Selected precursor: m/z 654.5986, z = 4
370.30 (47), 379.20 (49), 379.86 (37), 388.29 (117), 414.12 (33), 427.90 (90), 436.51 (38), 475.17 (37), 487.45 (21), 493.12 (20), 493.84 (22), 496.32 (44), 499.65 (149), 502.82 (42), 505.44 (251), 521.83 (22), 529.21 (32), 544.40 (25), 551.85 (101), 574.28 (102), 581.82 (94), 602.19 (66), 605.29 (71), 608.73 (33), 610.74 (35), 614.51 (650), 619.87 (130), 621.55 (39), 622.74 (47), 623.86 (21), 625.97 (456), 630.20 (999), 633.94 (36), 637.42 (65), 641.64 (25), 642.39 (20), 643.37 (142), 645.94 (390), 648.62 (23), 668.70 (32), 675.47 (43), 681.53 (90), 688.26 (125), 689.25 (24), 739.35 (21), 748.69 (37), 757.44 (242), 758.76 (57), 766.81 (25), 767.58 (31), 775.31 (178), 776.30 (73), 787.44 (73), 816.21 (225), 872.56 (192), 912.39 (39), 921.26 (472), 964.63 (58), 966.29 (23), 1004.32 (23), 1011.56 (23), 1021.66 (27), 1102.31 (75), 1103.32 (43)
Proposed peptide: (tmt)-ASSVNSPLGNK(tmt)PQTLS(ph)PSHR (probable)
Modifications: a TMT 6/10/11-plex tag on the N-terminus, a TMT 6/10/11-plex tag on K11 and phosphorylation on S16; Formula: C103[13C]8H186N31[15N]2O37P; Monoisotopic mass: 2614.3634 Da; Mass error: +0.7 ppm; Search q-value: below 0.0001; Protein: Zinc finger C2HC domain-containing protein 1A (Zc2hc1a, Q8BJH1); Protein's organism: Mus musculus; Order taken from the database: A1-S3, P7-L8, N10-K11, P12-S16, P17-R20
Peak assignments:
496.32,y4
1102.31,y9
551.85,y9^2+
787.44,y11^2+ +NK(tmt)
816.21,y12^2+ +G
921.26,y14^2+ +PL
614.51,y14^3+
964.63,y15^2+ +S
643.37,y15^3+
1021.66,y16^2+ +N
475.17,b3 +(tmt)-ASS
574.28,b4 +V
688.26,b5 +N
775.31,b6 +S
1011.56,b16-98^2+
388.29,b2 or b6^2+
581.82,y14-98^3+ or y13^3+
681.53,y10-98^2+ or y16^3+
757.44,b11^2+ or b6-18
872.56,y13^2+ or b7
630.20,parent-98^4+
689.25,b5 M+1
1103.32,y9 M+1

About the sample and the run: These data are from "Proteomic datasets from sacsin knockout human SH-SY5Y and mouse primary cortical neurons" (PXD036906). The biological material was derived from Mus musculus. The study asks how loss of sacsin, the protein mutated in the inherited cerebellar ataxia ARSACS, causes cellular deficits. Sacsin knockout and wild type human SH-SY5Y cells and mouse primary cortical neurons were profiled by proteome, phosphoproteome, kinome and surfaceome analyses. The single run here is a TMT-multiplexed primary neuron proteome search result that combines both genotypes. Proteins were cut into peptides with trypsin. Peptide fragmentation: CID. Expect fragment mass errors of up to 0.5 m/z.